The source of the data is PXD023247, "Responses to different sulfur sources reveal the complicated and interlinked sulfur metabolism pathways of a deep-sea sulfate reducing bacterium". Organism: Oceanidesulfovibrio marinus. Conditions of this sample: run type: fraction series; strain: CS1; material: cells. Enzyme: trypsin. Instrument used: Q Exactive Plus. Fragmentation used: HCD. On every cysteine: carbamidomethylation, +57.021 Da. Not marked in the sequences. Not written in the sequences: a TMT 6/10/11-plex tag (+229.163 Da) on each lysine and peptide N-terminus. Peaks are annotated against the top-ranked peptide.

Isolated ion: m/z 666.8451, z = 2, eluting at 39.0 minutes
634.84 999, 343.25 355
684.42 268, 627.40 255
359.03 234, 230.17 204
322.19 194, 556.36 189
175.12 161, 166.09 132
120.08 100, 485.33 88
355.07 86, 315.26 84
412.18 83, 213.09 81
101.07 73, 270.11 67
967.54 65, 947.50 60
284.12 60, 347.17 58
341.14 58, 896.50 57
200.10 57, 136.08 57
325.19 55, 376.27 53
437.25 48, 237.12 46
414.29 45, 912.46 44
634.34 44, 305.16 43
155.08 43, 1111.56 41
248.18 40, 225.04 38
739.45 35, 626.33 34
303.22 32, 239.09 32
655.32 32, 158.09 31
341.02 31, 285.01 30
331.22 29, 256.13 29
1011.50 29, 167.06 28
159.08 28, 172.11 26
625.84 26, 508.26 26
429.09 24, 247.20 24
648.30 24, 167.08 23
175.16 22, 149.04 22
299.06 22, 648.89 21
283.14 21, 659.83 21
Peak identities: y1 (175.12), y2 (322.19), y5 (655.32), b1 (331.22), b7 (1011.50), y1-NH3 (158.09), y2-NH3 (305.16), b7-CH4SO (947.50), a1 (303.22), parent-CH4SO++ (634.84), imm(F) (120.08), tag ion (230.17)
Match: TM(ox)SIFGEFR
Probability: 0.90
PTMs: oxidation on M2
Elemental formula: C57[13C]4H94N13[15N]O17S
Theoretical neutral mass: 1331.6747 Da
Explained intensity: 36%
Bond coverage: 4 of 8
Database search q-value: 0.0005
Precursor neutral mass: 1331.676 Da
Stretches of unproven order: M2-I4, F5-E7